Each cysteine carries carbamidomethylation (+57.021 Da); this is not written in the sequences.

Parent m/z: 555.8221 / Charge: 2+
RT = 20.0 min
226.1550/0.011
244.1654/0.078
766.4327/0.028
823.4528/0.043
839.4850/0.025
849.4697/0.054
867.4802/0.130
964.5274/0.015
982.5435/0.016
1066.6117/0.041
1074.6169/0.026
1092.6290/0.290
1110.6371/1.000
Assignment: SVRKASHTPK
Certainty: high, 90%
Elemental formula: C47H83N17O14; Monoisotopic mass: 1109.6305 Da; Backbone bonds with an ion: 3 of 9; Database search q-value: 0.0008; Protein: Ribosomal L1 domain-containing protein 1 (RSL1D1, O76021); Residues: 469-478; Observed mass: 1109.630 Da
Peak assignments:
226.1550/0.011 y2-H2O
244.1654/0.078 y2
766.4327/0.028 b7
823.4528/0.043 unassigned
839.4850/0.025 a8
849.4697/0.054 b8-H2O
867.4802/0.130 b8
964.5274/0.015 b9
982.5435/0.016 unassigned
1066.6117/0.041 unassigned
1074.6169/0.026 unassigned
1092.6290/0.290 unassigned
1110.6371/1.000 precursor

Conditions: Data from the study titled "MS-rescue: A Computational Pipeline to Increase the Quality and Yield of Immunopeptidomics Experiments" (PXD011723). Taxonomy: Homo sapiens. Which protease was used? None; the peptides were measured undigested. The mass spectrometer was Orbitrap Fusion Lumos.